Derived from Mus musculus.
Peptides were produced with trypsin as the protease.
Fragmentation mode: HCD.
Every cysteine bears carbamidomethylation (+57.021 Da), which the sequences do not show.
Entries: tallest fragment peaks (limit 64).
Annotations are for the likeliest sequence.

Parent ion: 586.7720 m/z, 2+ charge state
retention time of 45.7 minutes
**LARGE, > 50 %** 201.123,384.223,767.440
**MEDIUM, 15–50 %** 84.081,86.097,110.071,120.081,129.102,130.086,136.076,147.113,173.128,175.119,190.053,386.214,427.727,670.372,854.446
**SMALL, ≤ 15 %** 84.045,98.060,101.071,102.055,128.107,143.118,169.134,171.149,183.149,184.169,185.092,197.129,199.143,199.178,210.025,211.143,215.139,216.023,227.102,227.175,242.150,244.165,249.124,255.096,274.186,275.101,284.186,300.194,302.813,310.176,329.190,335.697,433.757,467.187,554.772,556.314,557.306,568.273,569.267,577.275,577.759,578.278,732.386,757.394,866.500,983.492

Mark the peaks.
175.119 -> y1; 329.190 -> y3; 386.214 -> y4; 556.314 -> y6; 757.394 -> y9; 854.446 -> y10; 427.727 -> y10(2+); 983.492 -> y11; 190.053 -> b1; 255.096 -> b2-CH4SO; 554.772 -> prec-CH4SO(2+); 577.759 -> prec-H2O(2+); 84.045 -> immonium E-H2O; 86.097 -> immonium L/I; 102.055 -> immonium E

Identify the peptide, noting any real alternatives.
  [Acetyl]-M[Oxidation]EPSGGGLGPGR - 99%

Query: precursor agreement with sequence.
Theoretical m/z = 586.7719, thus error = +0.2 ppm.